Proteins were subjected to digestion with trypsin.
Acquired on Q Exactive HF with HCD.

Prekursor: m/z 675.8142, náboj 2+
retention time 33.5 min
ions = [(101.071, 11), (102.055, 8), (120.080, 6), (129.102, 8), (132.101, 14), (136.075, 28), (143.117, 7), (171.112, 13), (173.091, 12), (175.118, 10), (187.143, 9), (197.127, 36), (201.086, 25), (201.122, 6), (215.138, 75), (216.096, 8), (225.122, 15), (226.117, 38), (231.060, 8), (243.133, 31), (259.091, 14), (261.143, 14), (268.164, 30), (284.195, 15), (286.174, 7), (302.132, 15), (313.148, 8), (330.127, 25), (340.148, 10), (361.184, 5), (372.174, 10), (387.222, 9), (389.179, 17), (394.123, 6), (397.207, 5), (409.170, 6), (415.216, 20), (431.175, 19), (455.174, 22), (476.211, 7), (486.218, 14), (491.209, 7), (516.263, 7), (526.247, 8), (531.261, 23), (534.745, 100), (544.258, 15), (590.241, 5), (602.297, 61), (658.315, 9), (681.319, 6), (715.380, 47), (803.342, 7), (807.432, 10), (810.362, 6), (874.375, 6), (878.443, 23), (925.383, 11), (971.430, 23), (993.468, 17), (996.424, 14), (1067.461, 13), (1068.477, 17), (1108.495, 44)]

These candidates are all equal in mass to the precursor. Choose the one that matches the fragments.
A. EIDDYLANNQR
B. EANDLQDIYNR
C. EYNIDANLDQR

A

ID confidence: high
Annotated peaks: imm Q (101.071), a1 (102.055), imm Y (136.075), y1 (175.118), a2 (215.138), b2-H2O (225.122), b2 (243.133), b3-H2O (340.148), DDY internal (394.123), b4-H2O (455.174), y4 (531.261), y5 (602.297), y6 (715.380), y7 (878.443), y8 (993.468), y9 (1108.495)